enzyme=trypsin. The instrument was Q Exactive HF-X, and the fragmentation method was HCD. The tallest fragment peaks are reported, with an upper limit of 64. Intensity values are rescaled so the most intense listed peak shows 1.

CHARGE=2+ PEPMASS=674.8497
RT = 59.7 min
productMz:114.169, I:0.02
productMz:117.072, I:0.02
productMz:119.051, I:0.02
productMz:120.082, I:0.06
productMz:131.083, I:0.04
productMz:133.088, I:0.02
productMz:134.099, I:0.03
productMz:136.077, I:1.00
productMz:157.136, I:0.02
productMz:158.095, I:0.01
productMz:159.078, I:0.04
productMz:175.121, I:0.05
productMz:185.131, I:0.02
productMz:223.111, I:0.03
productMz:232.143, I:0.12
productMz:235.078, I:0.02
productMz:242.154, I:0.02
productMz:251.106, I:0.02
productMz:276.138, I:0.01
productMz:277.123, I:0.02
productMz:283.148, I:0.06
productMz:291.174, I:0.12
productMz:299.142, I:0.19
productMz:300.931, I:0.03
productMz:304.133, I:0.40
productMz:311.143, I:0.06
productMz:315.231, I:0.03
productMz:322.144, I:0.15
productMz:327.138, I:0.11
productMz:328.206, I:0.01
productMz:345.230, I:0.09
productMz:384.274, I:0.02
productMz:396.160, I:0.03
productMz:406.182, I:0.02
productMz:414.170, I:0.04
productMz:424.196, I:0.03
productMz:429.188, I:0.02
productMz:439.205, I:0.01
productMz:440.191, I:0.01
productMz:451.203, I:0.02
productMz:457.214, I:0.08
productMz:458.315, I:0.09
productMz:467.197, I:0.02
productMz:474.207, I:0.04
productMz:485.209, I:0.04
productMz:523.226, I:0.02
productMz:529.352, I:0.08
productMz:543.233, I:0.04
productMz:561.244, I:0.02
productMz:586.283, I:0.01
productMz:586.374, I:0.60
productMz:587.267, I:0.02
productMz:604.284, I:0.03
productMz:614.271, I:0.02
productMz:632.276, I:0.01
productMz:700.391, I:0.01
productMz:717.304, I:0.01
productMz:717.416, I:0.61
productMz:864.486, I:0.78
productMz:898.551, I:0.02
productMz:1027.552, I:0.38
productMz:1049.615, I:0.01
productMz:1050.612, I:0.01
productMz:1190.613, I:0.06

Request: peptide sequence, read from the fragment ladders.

The precursor has m/z 674.8497 and charge 2+, which gives a neutral mass of 1347.685 Da.

y ions: C-terminus first, starting mass water plus a proton (19.018):
y1 175.121: +156.103 = R
y2 232.143: +57.022 = G
y3 345.230: +113.087 = L/I
y4 458.315: +113.085 = L/I
y5 529.352: +71.037 = A
y6 586.374: +57.022 = G
y7 717.416: +131.042 = M
y8 864.486: +147.070 = F
y9 1027.552: +163.066 = Y
y10 1190.613: +163.061 = Y
MH+ exceeds the last y ion by 158.08, corresponding to maybe A + S, or G + T; order not shown

b series read N-terminus first; origin at a proton (1.007):
b2 159.078: +158.071 = maybe A + S, or G + T; order not shown
b3 322.144: +163.066 = Y
b4 485.209: +163.065 = Y
b5 632.276: +147.067 = F

These steps get as far as <158.071>YYFMGALLGR, leaving the gaps open. I and L are not distinguished.

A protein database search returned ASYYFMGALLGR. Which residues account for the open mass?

158.071 = AS (calculated 158.069)
Calculated mass 1347.665 Da; observed 1347.685 Da.

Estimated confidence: confident
Fragment matches: 175.121 y1 | 232.143 y2 | 345.230 y3 | 458.315 y4 | 529.352 y5 | 586.374 y6 | 717.416 y7 | 864.486 y8 | 1027.552 y9 | 1190.613 y10 | 159.078 b2 | 322.144 b3 | 485.209 b4 | 632.276 b5 | 158.095 y1-NH3 | 700.391 y7-NH3 | 304.133 b3-H2O | 467.197 b4-H2O | 614.271 b5-H2O | 131.083 a2 | 457.214 a4 | 604.284 a5 | 157.136 int AL-CO | 185.131 int AL | 223.111 int SY-CO | 242.154 int GAL | 251.106 int SY | 283.148 int YF-CO | 299.142 int YY-CO | 311.143 int YF | 327.138 int YY | 396.160 int SYY-H2O | 414.170 int SYY | 474.207 int YYF | 561.244 int SYYF | 120.082 imm F | 136.077 imm Y